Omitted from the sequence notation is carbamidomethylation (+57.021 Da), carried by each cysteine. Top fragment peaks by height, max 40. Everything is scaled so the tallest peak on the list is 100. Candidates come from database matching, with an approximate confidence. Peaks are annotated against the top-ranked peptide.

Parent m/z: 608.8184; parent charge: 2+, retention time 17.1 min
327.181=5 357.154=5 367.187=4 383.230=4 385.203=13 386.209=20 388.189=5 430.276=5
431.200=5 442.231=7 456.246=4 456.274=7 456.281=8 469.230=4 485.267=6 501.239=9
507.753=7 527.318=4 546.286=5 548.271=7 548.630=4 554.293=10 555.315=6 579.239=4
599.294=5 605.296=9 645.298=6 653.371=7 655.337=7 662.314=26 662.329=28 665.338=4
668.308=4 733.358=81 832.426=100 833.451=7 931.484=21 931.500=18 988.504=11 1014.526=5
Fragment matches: 605.30 y5; 662.33 y6 +G; 733.36 y7 +A; 367.19 y7++; 832.43 y8 +V; 931.50 y9 +V; 385.20 b4; 555.32 b6 +VA; 501.24 y4-NH3; 645.30 y6-NH3; 527.32 a6
Proposed sequence: GDIVVAGSQWGK
ID confidence: good
Formula: C54H85N15O17
Theoretical neutral mass: 1215.6248 Da
Intensity explained: 56%
Backbone bonds with an ion: 5 of 11
Protein match: Translation initiation factor IF-2 (infB, Q9AC25)
Location: 711-722
Protein's organism: Caulobacter vibrioides
Observed mass: 1215.622 Da

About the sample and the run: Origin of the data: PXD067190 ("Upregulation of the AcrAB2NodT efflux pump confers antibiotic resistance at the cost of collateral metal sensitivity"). This sample is of Caulobacter vibrioides origin. The proteins underwent trypsin digestion. The mass spectrometer used for acquisition was timsTOF Pro.